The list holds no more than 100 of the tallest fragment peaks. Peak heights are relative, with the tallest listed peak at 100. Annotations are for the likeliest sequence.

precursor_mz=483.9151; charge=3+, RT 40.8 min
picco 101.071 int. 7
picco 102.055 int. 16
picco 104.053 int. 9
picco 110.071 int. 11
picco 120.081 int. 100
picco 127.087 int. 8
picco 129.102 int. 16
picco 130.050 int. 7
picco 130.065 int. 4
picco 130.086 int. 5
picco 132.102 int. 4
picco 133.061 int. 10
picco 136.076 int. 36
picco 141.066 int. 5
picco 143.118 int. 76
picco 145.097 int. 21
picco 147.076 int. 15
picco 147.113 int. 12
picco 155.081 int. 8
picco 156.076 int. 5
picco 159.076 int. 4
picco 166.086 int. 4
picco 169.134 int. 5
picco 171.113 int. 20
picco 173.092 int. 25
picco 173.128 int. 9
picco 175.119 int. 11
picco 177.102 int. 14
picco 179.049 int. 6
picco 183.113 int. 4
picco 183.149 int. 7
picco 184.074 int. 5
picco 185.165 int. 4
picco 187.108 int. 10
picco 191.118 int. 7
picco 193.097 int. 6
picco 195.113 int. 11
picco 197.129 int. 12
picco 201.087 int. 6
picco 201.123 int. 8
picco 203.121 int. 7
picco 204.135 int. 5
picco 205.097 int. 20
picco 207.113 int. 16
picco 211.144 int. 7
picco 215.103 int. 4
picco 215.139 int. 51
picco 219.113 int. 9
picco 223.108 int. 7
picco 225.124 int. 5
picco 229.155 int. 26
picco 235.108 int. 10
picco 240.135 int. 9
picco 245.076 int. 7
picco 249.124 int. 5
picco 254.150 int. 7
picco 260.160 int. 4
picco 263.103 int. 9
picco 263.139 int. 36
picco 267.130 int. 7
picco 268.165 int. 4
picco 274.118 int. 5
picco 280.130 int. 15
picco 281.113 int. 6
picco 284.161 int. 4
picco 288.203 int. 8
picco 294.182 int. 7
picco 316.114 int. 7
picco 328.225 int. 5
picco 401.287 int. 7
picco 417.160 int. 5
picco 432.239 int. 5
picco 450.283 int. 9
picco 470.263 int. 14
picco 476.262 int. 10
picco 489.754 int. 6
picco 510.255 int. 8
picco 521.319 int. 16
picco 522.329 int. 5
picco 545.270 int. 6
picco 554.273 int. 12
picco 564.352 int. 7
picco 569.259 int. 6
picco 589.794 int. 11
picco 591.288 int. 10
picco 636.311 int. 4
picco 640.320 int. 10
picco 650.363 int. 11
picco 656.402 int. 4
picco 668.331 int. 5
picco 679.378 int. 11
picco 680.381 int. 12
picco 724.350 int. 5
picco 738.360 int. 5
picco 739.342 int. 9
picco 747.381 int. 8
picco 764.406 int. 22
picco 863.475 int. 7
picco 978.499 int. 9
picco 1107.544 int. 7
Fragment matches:
* 147.113 = y1+ +K
* 450.283 = y3+ +FR
* 521.319 = y4+ +A
* 650.363 = y5+ +E
* 764.406 = y6+ +N
* 863.475 = y7+ +V
* 432.239 = y7++
* 978.499 = y8+ +D
* 489.754 = y8++
* 1107.544 = y9+ +E
* 554.273 = y9++
* 589.794 = y10++ +A
* 640.320 = y11++ +T
* 171.113 = b2+ +GL
* 129.102 = y1-H2O+
* 130.086 = y1-NH3+
* 747.381 = y6-NH3+
* 545.270 = y9-H2O++
* 254.150 = b3-H2O+
* 569.259 = b6-H2O+
* 668.331 = b7-H2O+
* 143.118 = a2+
* 316.114 = int(AED)
* 417.160 = int(TAED)
* 102.055 = immonium E
* 120.081 = immonium F
Top candidate: GLTAEDVNEAFRK 99%
Mods: none
Monoisotopic mass: 1448.7260 Da
Precursor error: -1.7 ppm
Intensity explained: 37%
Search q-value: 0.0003
Neutral mass: 1448.723 Da

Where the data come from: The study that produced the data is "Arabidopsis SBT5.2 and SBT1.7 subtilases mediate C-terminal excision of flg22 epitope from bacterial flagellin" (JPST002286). Sample details: organism: Arabidopsis thaliana; strain: Columbia; material: leaf apoplastic fluid; genotype: wild type; extract: Lys-C/trypsin digest. The proteins had been digested by trypsin. MS instrument: Q Exactive | fragmentation: HCD.